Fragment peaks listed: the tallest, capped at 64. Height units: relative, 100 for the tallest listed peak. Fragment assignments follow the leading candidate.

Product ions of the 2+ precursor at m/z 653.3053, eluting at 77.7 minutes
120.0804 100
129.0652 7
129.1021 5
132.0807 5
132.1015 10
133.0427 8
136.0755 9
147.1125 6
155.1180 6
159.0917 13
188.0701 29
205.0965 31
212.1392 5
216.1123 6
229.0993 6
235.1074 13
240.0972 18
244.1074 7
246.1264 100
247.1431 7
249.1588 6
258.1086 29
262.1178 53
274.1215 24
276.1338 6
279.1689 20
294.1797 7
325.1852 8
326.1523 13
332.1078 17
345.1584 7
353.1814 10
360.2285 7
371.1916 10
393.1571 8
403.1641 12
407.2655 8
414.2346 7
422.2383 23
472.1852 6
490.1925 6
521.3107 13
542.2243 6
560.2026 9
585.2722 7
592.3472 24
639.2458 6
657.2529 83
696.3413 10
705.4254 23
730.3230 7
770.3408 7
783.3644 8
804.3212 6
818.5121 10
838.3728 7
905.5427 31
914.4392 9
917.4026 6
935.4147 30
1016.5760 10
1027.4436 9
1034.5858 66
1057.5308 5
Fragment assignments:
y1 +L: 132.1015
y2 +F: 279.1689
y7: 838.3728
y8 +P: 935.4147
b2 +EQ: 258.1086
b3 +L: 371.1916
b6 +PPM: 696.3413
b7 +S: 783.3644
b9 +ED: 1027.4436
y8-H2O: 917.4026
b2-H2O: 240.0972
b3-H2O: 353.1814
internal PPM: 326.1523
internal SED: 332.1078
internal PPMSE: 542.2243
internal PMSED: 560.2026
internal PPMSED: 657.2529
imm(F): 120.0804
First choice: EQLPPMSEDFL
Reliability: secure, 99%
Mods: none; Bonds covered: 7 of 10; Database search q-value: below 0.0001; Protein match: Calpastatin (CAST, P20810); Specificity: one end was not made by the enzyme; Order taken from the database: E1-Q2, P5-M6, E8-D9

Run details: Organism: Homo sapiens. Sample details: material: colon biopsy tissue; clinical group: severe ulcerative colitis; treatment: none (no infliximab history). The proteins were cleaved with trypsin. Acquisition details: instrument Orbitrap Exploris 480, fragmentation HCD.